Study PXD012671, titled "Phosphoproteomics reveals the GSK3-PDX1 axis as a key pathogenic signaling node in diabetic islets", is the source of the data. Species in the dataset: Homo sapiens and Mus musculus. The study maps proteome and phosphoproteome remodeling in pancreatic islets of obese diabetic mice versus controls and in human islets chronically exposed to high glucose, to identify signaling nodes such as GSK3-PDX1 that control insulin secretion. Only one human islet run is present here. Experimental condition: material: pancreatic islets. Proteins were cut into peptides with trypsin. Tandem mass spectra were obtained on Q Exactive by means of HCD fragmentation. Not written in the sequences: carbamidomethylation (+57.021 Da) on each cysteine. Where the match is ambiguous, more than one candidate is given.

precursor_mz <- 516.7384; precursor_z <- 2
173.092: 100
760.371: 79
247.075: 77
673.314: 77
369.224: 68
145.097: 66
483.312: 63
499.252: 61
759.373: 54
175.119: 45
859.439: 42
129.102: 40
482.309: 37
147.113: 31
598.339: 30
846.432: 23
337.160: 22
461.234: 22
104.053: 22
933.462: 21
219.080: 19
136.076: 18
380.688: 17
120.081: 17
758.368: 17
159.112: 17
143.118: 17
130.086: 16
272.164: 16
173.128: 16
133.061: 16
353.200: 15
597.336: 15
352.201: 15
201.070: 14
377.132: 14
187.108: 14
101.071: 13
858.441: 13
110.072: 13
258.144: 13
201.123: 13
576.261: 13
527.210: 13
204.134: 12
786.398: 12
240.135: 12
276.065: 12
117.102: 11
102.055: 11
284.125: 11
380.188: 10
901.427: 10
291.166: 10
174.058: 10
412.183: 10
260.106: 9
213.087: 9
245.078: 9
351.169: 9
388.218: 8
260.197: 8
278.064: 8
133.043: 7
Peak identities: 147.11 -> y1+, 461.23 -> y4+, 576.26 -> y5+, 673.31 -> y6+, 337.16 -> y6++, 786.40 -> y7+, 901.43 -> y8+, 247.08 -> b2+, 129.10 -> y1-H2O+, 130.09 -> y1-NH3+, 219.08 -> a2+, 284.13 -> int PDA, 412.18 -> int PDAQ, 527.21 -> int PDAQD, 101.07 -> Q immonium, 104.05 -> M immonium
Candidates, best first:
* MDLPDAQDK, confident
Molecular formula: C42H69N11O17S | Mass error: +2.8 ppm | Explained intensity: 26% | Bonds covered: 6 of 8 | Source protein: GTP-binding protein 10 (GTPBP10, A4D1E9) | Position in protein: 280-288 | Observed mass: 1031.462 Da